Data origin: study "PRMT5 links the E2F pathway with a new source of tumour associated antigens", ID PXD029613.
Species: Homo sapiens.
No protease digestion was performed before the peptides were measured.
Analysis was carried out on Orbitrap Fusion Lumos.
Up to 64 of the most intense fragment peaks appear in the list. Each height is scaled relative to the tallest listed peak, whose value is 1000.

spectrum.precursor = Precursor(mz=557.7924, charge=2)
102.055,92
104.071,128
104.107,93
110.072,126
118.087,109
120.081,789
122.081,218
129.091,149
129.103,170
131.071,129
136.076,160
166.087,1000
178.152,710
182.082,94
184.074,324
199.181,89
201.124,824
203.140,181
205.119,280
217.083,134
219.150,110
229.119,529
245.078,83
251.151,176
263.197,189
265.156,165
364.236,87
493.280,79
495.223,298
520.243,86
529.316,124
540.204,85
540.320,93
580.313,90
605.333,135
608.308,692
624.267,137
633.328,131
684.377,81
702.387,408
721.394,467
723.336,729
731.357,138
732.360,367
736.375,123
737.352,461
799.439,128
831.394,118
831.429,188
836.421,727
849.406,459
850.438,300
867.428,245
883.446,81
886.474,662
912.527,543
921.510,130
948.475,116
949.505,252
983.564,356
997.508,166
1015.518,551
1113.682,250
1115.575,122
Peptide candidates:
* VEDELHLIF | 99%
Modifications: none; Precursor error: -0.3 ppm; Matched intensity: 42%; Cleavages seen: 6 of 8; Measured neutral mass: 1113.570 Da
Peak assignments:
y1	166.087
a2	201.124
Imm-F	120.081
b6	723.336
b7	836.421
y7	886.474
y8	1015.518
b2	229.119
internal-DELH	495.223
b8	949.505
y8-18	997.508
a8	921.510
Imm-H	110.072
y4	529.316
Imm-E	102.055
internal-LHL	364.236
internal-ELHL	493.280
Probable second peptide in the scan: KLFPDTPLAL (2+), giving y2 203.140, b6 702.387, b7 799.439, b8 912.527, b9 983.564